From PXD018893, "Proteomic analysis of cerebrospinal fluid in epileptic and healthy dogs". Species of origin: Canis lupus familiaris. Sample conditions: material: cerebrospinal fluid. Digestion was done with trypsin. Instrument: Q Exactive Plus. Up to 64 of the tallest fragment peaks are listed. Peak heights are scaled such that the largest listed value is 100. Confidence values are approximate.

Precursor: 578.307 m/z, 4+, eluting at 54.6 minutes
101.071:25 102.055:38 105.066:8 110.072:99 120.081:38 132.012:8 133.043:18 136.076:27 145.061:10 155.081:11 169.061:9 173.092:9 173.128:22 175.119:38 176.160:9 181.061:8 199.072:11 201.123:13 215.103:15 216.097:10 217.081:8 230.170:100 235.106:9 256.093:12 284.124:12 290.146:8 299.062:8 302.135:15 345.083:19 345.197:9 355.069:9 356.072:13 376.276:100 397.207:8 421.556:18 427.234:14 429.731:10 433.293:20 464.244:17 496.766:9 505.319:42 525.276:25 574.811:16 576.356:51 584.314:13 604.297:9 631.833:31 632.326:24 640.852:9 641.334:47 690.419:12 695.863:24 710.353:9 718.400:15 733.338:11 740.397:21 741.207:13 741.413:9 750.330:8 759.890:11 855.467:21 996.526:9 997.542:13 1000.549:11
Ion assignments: 101.071 immonium Q, 102.055 immonium E, 110.072 immonium H, 120.081 immonium F, 216.097 int AGS, 230.170 intact tag, 376.276 y1, 421.556 b10 3+, 464.244 b11 3+, 496.766 b7 2+, 505.319 y2, 525.276 b8 2+, 574.811 b9 2+, 576.356 y3, 631.833 b10 2+, 695.863 b11 2+, 759.890 b13 2+, 855.467 b6
Peptide matches: {"[TMT6plex]-FGQGVHHGVNQAGSEAEK[TMT6plex]": "very high"}
Modifications: a TMT 6/10/11-plex tag on the N-terminus and a TMT 6/10/11-plex tag on K18
Theoretical neutral mass: 2309.1918 Da
Share of listed intensity explained: 52%
Bond coverage: 10 of 17
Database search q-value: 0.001
Neutral mass: 2309.199 Da
Residues whose order the peaks leave open: F1-H6, A12-G13, S14-E15